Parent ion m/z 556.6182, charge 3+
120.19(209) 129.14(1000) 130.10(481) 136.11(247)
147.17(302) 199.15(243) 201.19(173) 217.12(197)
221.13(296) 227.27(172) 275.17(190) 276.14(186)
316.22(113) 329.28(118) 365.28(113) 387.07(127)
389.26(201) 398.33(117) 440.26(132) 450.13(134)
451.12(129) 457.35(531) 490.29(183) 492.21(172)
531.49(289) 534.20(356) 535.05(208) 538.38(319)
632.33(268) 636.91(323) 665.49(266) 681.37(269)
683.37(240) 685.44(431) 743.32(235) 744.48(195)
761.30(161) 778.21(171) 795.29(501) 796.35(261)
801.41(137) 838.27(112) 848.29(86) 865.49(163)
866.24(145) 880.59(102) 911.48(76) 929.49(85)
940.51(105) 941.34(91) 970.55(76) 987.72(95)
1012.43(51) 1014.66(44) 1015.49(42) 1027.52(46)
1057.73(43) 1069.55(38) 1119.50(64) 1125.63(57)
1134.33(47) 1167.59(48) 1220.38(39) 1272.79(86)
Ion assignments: a_1 or y_1-H2O 129.14; b_6 795.29; b_4 534.20; y_1 147.17; b_5 681.37; y_5 632.33; b_6 isotope 796.35; y_6-NH3 743.32; imm(F) 120.19; y_3 389.26; b_3++ 217.12; b_12++ 761.30; b_6++ 398.33; y_8-NH3 970.55
Assignment: RFETFNIQQDIEK
Match probability: 99%
Mods: none | Elemental formula: C74H114N20O24 | Calculated monoisotopic mass: 1666.8315 Da | Precursor mass error: +0.8 ppm | Matched intensity: 34% | Cleavages seen: 7 of 12 | Source protein: Glutathione peroxidase (gpx1.L, A0A8J0Q3V1) | Taxon: Xenopus laevis | Precursor neutral mass: 1666.833 Da | Stretches of unproven order: R1-E3, I7-Q8, Q9-D10, I11-E12

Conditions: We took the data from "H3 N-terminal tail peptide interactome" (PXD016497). The sample was sourced from Xenopus laevis. Recorded for this sample: material: egg extract; extract: biotinylated H3.3 N-terminal tail peptide pull-down, streptavidin beads. Proteins were proteolysed with trypsin. Note that the data were acquired on Orbitrap Fusion with HCD fragmentation. MS2 resolution: low (0.5 m/z tolerance).